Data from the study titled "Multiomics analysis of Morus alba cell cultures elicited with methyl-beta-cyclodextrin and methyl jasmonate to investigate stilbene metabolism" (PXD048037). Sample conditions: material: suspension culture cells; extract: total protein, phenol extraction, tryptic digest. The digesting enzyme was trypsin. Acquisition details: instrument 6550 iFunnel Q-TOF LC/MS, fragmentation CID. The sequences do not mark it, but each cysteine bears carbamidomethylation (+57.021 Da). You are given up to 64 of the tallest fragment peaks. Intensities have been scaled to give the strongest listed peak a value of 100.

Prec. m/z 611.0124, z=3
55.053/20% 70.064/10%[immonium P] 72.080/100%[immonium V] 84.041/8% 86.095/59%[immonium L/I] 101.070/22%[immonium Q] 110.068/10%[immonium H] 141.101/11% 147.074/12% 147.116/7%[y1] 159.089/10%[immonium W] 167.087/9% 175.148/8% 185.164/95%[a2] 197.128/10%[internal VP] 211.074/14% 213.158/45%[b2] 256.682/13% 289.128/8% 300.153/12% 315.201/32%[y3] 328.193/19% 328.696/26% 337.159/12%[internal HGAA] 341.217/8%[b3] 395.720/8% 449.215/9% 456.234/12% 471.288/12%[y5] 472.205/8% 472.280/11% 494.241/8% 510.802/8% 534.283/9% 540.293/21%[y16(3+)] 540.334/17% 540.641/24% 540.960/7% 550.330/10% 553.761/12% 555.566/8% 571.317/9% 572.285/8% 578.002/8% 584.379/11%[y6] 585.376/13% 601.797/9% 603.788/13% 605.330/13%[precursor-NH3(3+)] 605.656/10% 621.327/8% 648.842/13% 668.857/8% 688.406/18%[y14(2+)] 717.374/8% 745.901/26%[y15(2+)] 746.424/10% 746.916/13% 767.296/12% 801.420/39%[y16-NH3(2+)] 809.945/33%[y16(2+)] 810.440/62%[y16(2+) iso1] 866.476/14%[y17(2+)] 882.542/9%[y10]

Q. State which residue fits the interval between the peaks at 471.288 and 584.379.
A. Delta = 113.091; match: leucine or isoleucine (L/I) (residue mass 113.084).

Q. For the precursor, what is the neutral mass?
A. The calculation (m/z − 1.00728) × 3 returns 1830.015 Da.

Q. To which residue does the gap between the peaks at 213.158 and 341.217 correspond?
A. Gap of 128.059 observed, consistent with residue mass 128.059 for glutamine (Q).

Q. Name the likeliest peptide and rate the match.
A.
1. VLQDGWLHGAAVLGVPAK, 99%